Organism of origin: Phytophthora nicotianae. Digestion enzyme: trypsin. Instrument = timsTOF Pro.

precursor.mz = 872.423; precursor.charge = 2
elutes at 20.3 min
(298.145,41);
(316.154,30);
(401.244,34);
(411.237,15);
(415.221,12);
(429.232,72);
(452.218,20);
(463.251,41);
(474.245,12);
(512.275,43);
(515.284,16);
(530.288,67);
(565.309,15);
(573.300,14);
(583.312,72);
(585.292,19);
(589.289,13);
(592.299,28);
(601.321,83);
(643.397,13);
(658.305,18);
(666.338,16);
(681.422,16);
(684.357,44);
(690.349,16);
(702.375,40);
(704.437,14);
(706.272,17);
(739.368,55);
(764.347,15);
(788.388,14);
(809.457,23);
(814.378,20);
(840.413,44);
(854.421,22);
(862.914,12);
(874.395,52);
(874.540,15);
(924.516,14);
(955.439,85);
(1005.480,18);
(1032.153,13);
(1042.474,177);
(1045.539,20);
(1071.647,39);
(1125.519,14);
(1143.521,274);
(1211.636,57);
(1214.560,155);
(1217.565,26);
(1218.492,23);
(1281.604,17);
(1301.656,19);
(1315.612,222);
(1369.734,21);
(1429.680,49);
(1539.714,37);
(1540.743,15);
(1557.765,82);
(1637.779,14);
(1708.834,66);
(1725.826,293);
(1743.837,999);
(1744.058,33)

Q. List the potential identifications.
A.
1. VSEITATSDTFETNTK, 0.99

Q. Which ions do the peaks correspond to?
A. 1743.837 parent, 1143.521 y10, 1315.612 y12, 1042.474 y9, 1214.560 y11, 955.439 y8, 601.321 b6, 1557.765 y14, 583.312 b6-18, 429.232 b4, 530.288 b5, 739.368 y6, 684.357 b7-18, 840.413 y7, 512.275 b5-18, 298.145 b3-18, 463.251 y4, 702.375 b7, 1539.714 y14-18, 401.244 a4, 316.154 b3, 592.299 y5, 814.378 y15-17^2+, 658.305 y12^2+, 1005.480 b10, 1281.604 b12, 1125.519 y10-18, 415.221 int EITA